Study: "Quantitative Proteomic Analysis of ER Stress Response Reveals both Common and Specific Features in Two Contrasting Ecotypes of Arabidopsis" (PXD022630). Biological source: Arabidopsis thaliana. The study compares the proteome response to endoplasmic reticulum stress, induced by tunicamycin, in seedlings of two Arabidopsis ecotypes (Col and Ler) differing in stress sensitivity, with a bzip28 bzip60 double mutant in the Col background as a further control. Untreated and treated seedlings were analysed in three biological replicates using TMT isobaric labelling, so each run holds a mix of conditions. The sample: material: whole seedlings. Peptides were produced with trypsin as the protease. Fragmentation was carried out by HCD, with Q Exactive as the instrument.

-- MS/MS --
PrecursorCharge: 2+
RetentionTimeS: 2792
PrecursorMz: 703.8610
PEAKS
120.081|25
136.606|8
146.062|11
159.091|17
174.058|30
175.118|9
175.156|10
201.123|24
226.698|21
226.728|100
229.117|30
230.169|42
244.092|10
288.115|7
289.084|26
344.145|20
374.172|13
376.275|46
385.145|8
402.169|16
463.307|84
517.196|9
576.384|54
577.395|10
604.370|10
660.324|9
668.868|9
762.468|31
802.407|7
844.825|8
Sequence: [Acetyl]-MDLDQWISK[TMT6plex]
Chance of being right: 99%
Modified residues: acetylation on the N-terminus and a TMT 6/10/11-plex tag on K9
Share of listed intensity explained: 58%
Cleavages seen: 7 of 8
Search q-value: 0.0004
Stretches of unproven order: W6-I7
Fragment assignments:
- y(1), 376.275
- y(2), 463.307
- y(4), 762.468
- b(1), 174.058
- b(2), 289.084
- b(3), 402.169
- b(4), 517.196
- a(1), 146.062
- a(3), 374.172
- int. IS, 201.123
- int. DL, 229.117
- int. DQ, 244.092
- int. DLD, 344.145
- imm(W), 159.091
- tag ion, 230.169